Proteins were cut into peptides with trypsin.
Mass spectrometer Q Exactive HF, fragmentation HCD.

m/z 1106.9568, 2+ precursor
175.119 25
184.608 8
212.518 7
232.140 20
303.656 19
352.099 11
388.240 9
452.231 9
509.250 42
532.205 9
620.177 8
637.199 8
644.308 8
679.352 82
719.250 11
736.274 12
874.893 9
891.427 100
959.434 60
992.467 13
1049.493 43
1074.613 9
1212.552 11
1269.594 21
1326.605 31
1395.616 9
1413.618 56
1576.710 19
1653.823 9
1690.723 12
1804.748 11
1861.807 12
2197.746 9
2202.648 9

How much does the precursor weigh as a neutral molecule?
Take the m/z, subtract 1.00728, multiply what remains by 2, and you get 2211.899 Da.

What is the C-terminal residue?
Arginine, R.

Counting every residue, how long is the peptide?
Number of residues: 22.

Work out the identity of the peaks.
* 175.119 = y(1)+
* 232.140 = y(2)+
* 352.099 = b(3)+
* 452.231 = y(4)+
* 509.250 = y(5)+
* 620.177 = b(6)-NH3+
* 637.199 = b(6)+
* 679.352 = y(7)+
* 736.274 = b(7)-CH4SO+
* 891.427 = y(9)+
* 992.467 = y(10)+
* 1049.493 = y(11)+
* 1212.552 = y(12)+
* 1269.594 = y(13)+
* 1326.605 = y(14)+
* 1395.616 = y(15)-H2O+
* 1413.618 = y(15)+
* 1576.710 = y(16)+
* 1690.723 = y(17)+
* 1861.807 = y(19)+

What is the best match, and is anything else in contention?
- M(ox)GM(ox)GNNYSGGYGTPDGLGGYGR, confident, 99%

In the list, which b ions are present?
b3 and b6.

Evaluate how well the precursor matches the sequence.
Error +1.8 ppm vs. calculated m/z 1106.9548.